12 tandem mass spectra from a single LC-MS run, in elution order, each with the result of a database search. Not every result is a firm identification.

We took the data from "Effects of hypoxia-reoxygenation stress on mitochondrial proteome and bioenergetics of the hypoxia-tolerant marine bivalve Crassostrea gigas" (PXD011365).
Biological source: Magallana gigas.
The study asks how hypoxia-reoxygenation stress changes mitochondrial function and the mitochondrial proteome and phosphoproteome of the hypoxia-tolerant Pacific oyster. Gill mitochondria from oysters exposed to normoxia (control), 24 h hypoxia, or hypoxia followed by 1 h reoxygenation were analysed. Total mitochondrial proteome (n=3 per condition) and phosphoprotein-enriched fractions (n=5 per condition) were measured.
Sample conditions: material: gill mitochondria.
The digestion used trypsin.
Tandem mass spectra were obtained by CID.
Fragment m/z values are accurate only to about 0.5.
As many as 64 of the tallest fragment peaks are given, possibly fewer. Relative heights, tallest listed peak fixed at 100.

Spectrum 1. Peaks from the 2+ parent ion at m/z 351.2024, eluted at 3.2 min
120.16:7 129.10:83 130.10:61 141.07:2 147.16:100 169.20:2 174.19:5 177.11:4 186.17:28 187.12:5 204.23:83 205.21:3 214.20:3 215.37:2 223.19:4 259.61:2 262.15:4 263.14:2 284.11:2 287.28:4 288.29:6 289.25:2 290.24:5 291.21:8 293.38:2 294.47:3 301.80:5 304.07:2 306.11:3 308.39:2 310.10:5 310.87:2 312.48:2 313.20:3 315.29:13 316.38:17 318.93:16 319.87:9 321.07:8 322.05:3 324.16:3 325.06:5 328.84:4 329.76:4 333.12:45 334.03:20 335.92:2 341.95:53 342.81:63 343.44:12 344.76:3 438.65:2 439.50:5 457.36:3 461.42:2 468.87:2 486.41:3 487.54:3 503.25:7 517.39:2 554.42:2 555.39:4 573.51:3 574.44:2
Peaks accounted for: -
Proposed peptide: no confident match

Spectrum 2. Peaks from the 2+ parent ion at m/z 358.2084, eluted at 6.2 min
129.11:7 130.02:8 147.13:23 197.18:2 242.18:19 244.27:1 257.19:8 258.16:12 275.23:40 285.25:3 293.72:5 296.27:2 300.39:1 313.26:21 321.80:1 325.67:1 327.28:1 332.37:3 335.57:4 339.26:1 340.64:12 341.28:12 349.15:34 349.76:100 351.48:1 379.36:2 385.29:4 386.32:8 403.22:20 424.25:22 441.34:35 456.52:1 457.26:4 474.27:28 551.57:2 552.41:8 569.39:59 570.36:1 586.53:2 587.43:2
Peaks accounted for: 147.13 [y1 +K], 275.23 [y3 +GA], 403.22 [y4 +Q], 474.27 [y5 +A], 242.18 [b2 +LQ], 313.26 [b3 +A], 441.34 [b4 +Q], 569.39 [b6 +GA], 129.11 [y1-H2O], 257.19 [y3-H2O], 258.16 [y3-NH3], 385.29 [y4-H2O], 386.32 [y4-NH3], 457.26 [y5-NH3], 424.25 [b4-NH3], 552.41 [b6-NH3], 285.25 [a3], 349.15 [precursor-H2O++], 570.36 [b6 M+1]
Proposed peptide: LQAQGAK (prob. 0.70)

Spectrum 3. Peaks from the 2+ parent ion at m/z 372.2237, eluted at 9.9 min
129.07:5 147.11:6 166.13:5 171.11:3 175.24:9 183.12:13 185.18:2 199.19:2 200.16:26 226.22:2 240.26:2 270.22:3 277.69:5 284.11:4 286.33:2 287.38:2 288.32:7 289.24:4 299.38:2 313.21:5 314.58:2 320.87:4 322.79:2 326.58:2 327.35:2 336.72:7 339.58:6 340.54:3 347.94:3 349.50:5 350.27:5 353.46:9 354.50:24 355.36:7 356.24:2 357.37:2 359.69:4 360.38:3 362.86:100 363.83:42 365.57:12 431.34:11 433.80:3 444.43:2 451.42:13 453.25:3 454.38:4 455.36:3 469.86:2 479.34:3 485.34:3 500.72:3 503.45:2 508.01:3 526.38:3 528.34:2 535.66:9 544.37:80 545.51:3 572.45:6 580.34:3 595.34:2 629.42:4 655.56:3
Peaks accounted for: 147.11 [y1 +K], 431.34 [y4 +NVA], 544.37 [y5 +L], 200.16 [b2 +AQ], 313.21 [b3 +L], 183.12 [b2-NH3], 580.34 [b6-NH3], 362.86 [precursor-H2O++], 545.51 [y5 M+1]
Proposed peptide: AQLNVAK (prob. 0.70)

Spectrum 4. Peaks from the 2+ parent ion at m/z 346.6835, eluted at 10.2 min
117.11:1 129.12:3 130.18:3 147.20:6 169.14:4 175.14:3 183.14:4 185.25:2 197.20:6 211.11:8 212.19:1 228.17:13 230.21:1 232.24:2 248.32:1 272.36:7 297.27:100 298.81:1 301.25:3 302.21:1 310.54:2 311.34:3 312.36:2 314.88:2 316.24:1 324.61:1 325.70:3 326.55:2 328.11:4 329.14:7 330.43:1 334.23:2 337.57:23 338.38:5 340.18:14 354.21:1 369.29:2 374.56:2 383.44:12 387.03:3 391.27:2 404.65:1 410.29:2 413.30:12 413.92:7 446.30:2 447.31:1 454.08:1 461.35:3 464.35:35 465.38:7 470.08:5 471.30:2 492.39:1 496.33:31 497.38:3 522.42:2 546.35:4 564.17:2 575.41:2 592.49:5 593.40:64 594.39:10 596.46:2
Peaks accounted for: -
Proposed peptide: none found

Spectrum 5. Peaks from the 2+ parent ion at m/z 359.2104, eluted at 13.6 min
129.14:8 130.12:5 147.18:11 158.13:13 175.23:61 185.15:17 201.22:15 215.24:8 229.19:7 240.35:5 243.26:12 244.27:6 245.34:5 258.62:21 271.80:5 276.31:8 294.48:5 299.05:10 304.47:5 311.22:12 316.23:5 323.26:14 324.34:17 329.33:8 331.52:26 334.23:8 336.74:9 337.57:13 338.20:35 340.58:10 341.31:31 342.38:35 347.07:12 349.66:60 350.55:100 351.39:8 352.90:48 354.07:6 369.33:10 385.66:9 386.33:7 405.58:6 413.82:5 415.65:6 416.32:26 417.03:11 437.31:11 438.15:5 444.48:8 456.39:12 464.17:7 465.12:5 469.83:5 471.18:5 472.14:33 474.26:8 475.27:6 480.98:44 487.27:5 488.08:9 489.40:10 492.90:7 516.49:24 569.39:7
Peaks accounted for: -
Proposed peptide: unknown

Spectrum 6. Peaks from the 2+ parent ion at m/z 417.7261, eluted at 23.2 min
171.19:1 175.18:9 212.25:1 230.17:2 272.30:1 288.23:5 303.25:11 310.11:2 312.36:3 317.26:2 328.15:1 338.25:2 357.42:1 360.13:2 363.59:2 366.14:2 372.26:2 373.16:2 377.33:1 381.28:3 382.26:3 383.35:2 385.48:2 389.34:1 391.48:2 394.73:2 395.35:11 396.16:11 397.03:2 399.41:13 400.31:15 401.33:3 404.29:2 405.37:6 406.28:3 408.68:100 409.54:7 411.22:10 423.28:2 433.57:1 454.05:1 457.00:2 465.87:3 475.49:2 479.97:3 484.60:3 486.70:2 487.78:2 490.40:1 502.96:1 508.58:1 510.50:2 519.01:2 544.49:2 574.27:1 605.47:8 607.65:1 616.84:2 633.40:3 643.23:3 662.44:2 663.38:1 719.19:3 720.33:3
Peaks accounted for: 175.18 [y1 +R], 338.25 [y2 +Y], 395.35 [y3 +G], 605.47 [y5 +PL], 303.25 [y5++], 310.11 [b3-NH3], 423.28 [b4-NH3], 408.68 [precursor-H2O++]
Proposed peptide: QTPLGYR (prob. 0.75)

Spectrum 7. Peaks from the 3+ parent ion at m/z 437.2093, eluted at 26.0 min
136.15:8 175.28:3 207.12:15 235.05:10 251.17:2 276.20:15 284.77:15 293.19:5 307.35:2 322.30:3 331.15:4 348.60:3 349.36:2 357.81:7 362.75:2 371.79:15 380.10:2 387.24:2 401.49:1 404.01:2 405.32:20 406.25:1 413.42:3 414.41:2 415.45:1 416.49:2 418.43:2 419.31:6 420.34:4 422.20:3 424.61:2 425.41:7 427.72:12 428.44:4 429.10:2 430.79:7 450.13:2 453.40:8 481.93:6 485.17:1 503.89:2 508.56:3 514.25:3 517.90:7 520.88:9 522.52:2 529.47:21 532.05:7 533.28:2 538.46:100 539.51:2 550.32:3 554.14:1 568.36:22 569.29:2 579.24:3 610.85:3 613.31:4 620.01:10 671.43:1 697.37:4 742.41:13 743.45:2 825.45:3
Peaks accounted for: 175.28 [y1 +R], 613.31 [y4 +YM[Oxidation]Q], 742.41 [y5 +E], 371.79 [y5++], 620.01 [y11++], 284.77 [b7++], 697.37 [b8 +E], 430.79 [b9++ +Y], 550.32 [b7-H2O], 568.36 [b7 or b11++], 136.15 [imm(Y)], 743.45 [y5 M+1]
Proposed peptide: ASIAAGPEYM[Oxidation]QR (prob. 0.30)

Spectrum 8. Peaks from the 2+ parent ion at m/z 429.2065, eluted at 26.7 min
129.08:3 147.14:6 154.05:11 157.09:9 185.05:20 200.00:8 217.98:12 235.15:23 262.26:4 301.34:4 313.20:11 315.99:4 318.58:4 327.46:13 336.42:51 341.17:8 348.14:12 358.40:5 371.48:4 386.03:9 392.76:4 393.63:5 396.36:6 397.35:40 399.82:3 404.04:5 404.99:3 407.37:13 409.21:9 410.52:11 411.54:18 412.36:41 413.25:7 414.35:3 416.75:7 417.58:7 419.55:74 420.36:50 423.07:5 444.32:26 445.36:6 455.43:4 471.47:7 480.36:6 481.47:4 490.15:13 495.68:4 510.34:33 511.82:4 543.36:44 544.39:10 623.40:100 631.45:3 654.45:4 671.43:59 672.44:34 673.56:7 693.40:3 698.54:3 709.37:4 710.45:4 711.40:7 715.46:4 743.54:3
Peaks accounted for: 147.14 [y1 +K], 262.26 [y2 +D], 409.21 [y3 +F], 510.34 [y4 +T], 623.40 [y5 +I], 386.03 [y6++ +M[Oxidation]], 235.15 [b2 +SM[Oxidation]], 348.14 [b3 +I], 711.40 [b6 +TFD], 693.40 [b6-H2O]
Proposed peptide: SM[Oxidation]ITFDK (prob. 0.90)

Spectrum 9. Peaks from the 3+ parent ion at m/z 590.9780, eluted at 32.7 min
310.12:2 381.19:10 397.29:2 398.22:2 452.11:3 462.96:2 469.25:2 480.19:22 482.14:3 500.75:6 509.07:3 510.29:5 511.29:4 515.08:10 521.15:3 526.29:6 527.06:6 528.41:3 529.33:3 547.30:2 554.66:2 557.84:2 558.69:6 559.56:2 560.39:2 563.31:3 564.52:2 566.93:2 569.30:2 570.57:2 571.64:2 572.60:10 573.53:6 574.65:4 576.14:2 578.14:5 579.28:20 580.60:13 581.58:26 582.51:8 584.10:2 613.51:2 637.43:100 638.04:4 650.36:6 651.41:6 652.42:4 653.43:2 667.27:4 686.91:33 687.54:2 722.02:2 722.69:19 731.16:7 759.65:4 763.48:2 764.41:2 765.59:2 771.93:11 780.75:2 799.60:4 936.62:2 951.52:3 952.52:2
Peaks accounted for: -
Proposed peptide: none found

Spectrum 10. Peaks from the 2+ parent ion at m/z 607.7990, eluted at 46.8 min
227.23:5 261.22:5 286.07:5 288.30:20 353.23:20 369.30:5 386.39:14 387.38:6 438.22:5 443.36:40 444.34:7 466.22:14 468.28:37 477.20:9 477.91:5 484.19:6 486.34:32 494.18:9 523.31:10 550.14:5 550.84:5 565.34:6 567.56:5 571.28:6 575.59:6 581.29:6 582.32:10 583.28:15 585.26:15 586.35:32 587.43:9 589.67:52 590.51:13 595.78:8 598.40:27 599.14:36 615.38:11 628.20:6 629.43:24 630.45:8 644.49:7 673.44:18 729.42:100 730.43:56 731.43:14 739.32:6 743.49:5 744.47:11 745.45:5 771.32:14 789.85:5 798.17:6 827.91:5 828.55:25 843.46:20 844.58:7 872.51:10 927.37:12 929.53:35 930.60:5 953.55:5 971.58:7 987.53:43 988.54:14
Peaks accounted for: -
Proposed peptide: unknown

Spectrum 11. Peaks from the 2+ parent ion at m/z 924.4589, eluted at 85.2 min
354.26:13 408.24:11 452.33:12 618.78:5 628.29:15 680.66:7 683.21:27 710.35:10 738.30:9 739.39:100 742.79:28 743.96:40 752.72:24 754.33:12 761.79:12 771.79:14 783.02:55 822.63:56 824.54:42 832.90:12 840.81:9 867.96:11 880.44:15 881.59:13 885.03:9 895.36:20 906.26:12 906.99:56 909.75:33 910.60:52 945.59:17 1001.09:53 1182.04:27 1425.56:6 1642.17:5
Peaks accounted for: -
Proposed peptide: not identified

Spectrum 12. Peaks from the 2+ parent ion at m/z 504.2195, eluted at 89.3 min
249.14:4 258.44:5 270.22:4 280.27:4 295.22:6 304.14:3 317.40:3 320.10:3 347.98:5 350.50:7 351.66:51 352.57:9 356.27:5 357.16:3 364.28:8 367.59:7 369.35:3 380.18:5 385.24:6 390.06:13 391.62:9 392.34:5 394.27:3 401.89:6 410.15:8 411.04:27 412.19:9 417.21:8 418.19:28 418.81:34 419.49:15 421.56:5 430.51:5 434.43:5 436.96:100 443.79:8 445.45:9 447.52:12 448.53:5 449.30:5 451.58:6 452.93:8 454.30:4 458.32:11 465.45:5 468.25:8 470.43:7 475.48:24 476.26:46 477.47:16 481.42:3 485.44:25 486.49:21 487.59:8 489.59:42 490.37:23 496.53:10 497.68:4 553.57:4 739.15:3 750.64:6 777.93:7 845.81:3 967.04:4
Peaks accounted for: -
Proposed peptide: no peptide assigned